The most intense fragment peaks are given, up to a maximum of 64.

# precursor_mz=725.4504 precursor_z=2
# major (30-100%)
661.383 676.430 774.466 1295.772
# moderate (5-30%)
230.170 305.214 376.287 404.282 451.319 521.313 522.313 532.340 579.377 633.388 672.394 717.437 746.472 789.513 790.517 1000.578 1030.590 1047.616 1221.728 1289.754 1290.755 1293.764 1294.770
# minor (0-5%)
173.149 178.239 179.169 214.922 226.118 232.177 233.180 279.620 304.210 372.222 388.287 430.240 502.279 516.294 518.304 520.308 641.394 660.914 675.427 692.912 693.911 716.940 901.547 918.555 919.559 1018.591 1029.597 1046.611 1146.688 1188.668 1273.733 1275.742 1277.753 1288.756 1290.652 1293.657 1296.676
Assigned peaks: 451.319: y1 +K(+304.21), 579.377: y2 +Q, 676.430: y3 +P, 789.513: y4 +I, 918.555: y5 +E, 1046.611: y6 +Q, 404.282: b1 +(+304.21)-V, 532.340: b2 +Q, 661.383: b3 +E, 774.466: b4 +I, 1029.597: y6-NH3, 376.287: a1, 633.388: a3, 746.472: a4, 716.940: p-NH3 2+, 226.118: int(PQ), 305.214: tag ion
Peptide: (+304.21)-VQEIPQK(+304.21) (0.99)
Modified residues: a TMTpro tag on the N-terminus and a TMTpro tag on K7 | Molecular formula: C53[13C]14H114N12[15N]4O18 | Explained intensity: 57% | Organism: Homo sapiens | Measured neutral mass: 1448.886 Da | Order not shown by the fragments: none

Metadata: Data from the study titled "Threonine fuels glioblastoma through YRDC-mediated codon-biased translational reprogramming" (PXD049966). Species: Homo sapiens. Cleaved with trypsin. Note that the data were acquired on Orbitrap Fusion Lumos with HCD fragmentation.